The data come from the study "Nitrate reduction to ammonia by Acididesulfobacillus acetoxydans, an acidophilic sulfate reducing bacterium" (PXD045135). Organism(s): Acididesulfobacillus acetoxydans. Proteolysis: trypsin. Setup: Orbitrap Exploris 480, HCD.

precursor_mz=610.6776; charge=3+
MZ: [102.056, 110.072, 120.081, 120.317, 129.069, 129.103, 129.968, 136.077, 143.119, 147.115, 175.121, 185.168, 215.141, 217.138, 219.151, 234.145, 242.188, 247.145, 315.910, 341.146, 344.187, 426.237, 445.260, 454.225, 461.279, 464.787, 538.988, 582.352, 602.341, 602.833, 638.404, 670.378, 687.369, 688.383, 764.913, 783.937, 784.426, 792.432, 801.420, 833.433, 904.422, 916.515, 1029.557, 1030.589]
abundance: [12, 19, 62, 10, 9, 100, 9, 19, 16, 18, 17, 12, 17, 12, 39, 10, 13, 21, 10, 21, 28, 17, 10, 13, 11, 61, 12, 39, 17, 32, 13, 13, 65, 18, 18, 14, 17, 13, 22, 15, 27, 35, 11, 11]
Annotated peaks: 234.15 y2 | 461.28 y4 | 687.37 y6 | 344.19 y6++ | 801.42 y7 | 792.43 y14++ | 247.15 b2 | 916.52 b8 | 783.94 y14-NH3++ | 219.15 a2 | 341.15 internal NPE | 102.06 imm(E) | 120.08 imm(F)
Match: FVLKELEGLNPENLKS
Estimated confidence: 90%
Mods: none | Monoisotopic mass: 1828.9935 Da | Matched intensity: 36% | Backbone bonds with an ion: 6 of 15 | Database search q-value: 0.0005 | Neutral mass: 1829.011 Da